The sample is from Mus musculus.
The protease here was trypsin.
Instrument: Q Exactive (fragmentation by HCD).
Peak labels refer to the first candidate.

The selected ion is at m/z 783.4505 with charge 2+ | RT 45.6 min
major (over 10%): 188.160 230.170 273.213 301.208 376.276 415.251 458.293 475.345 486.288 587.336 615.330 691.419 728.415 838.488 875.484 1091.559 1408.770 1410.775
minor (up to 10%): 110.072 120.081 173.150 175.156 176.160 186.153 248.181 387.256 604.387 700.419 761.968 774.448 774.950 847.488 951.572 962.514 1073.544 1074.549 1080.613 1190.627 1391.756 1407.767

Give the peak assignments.
  376.276 y1
  475.345 y2
  604.387 y3
  691.419 y4
  838.488 y5
  951.572 y6
  1080.613 y7
  301.208 b1
  415.251 b2
  486.288 b3
  615.330 b4
  728.415 b5
  875.484 b6
  962.514 b7
  1091.559 b8
  1190.627 b9
  1073.544 b8-18
  273.213 a1
  387.256 a2
  458.293 a3
  587.336 a4
  700.419 a5
  847.488 a6
  774.448 precursor-18^2+
  120.081 F immonium
  230.170 cleaved tag
  1074.549 b8-18 iso1

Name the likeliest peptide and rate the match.
[TMT6plex]-ANAELFSEVK[TMT6plex] (0.99)

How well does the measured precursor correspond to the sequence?
Computed m/z 783.4506, giving -0.1 ppm error.

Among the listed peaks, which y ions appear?
y1, y2, y3, y4, y5, y6 and y7.

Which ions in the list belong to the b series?
b1, b2, b3, b4, b5, b6, b7, b8 and b9.